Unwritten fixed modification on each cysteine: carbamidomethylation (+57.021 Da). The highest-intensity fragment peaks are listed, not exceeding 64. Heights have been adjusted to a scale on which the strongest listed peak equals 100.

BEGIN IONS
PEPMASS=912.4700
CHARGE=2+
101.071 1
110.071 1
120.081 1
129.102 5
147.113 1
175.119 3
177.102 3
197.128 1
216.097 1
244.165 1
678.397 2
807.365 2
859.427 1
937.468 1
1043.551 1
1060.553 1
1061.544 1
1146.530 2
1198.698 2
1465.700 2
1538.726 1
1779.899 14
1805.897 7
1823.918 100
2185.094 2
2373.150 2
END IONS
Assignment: TPTYREPVSDYQVLR
Conf.: 0.60
Alternative assignments: none
Neutral mass: 1822.925 Da
Labelled peaks: 1823.918 parent | 175.119 y1 | 678.397 y5 | 1146.530 b10 | 101.071 immonium Q

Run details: The sample is from Gallus gallus. Recorded for this sample: material: mitotic chromosome scaffold; silac mix: SMC2 on versus SMC2 off. Enzyme: trypsin. The experiment used LTQ Orbitrap Velos as its mass spectrometer.